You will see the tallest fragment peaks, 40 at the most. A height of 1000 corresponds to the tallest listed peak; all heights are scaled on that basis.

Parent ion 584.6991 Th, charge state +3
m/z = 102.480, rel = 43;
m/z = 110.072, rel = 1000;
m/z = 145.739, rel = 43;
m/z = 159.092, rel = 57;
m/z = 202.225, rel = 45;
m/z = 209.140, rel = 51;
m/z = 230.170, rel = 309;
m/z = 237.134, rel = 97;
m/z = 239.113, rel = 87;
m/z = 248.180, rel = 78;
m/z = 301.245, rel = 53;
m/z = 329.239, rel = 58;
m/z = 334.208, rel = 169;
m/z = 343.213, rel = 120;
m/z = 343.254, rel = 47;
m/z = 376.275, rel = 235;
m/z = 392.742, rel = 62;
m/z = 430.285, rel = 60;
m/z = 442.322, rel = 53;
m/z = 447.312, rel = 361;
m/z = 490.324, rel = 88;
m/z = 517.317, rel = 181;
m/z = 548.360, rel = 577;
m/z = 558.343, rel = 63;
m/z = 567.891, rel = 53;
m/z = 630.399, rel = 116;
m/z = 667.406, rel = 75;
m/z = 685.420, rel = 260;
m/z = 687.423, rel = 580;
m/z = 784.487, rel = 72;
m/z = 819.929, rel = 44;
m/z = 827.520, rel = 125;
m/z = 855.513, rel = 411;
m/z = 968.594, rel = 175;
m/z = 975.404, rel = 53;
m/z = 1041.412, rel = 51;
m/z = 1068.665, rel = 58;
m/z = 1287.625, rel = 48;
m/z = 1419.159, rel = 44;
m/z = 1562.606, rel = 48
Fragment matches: {"376.28": "y1", "447.31": "y2", "548.36": "y3", "685.42": "y4", "343.21": "y4++", "430.29": "b2", "517.32": "b3", "630.40": "b4", "687.42": "b5", "855.51": "b7", "968.59": "b8", "667.41": "y4-H2O", "334.21": "y4-H2O++", "827.52": "a7", "209.14": "internal-VH-CO", "237.13": "internal-VH", "239.11": "internal-HT", "110.07": "immonium H", "230.17": "cleaved tag"}
Candidate sequences:
* [+229.1629]-SLSLGPALVHTAK[+229.1629]: 99%
Calculated monoisotopic mass: 1751.0711 Da | Share of listed intensity explained: 81% | Cleavages seen: 10 of 12 | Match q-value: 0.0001 | Protein match: Succinate dehydrogenase cytochrome b560 subunit, mitochondrial (SDHC, A0A5F9DV36) | Stretches of unproven order: S1-L2, P6-A7

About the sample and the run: Organism(s): Oryctolagus cuniculus. Experimental condition: strain: New Zealand White; material: left ventricular myocardium; tmt channels: daunorubicin-treated and saline control, 3 animals each. Peptides were produced with trypsin as the protease. Tandem mass spectra were obtained on Q Exactive by means of HCD fragmentation.